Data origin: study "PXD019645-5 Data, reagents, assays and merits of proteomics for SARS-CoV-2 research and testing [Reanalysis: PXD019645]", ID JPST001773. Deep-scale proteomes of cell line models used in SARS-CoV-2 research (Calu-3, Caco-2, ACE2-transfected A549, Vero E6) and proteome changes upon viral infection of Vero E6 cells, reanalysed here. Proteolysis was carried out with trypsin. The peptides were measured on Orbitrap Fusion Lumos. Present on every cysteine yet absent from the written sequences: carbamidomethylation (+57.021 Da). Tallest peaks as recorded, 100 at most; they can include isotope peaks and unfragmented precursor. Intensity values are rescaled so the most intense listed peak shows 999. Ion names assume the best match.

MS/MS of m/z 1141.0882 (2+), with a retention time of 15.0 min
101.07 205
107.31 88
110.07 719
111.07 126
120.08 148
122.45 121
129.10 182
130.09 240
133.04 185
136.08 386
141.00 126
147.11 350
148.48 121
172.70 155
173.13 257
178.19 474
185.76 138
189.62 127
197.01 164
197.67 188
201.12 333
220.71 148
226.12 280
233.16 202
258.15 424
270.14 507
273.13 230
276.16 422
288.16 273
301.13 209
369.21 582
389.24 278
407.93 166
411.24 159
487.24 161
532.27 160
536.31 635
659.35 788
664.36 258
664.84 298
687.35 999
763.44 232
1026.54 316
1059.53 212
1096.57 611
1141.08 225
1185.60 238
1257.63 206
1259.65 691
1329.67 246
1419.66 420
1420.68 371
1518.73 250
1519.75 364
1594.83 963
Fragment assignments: 147.11 (y1); 276.16 (y2); 389.24 (y3); 536.31 (y4); 664.36 (y5); 763.44 (y6); 1185.60 (y9); 1594.83 (y13); 201.12 (b2); 288.16 (b3); 687.35 (b6); 1096.57 (b10); 1259.65 (b11); 1419.66 (b12); 1518.73 (b13); 129.10 (y1-H2O); 130.09 (y1-NH3); 258.15 (y2-H2O); 270.14 (b3-H2O); 369.21 (b4-H2O); 532.27 (b5-H2O); 1059.53 (b18-NH3^2); 173.13 (a2); 659.35 (a6); 226.12 (int(PQ)); 273.13 (int(YH-CO)); 301.13 (int(YH)); 101.07 (immonium Q); 110.07 (immonium H); 120.08 (immonium F); 133.04 (immonium C(cam)); 136.08 (immonium Y); 111.07 (immonium H isotope); 1420.68 (b12 isotope)
Peptide call: SLSVYHPQLAYCVVQFLEK, confident, 99%
Elemental formula: C106H161N25O29S | Theoretical neutral mass: 2280.1613 Da | Intensity explained: 76% | Cleavages seen: 12 of 18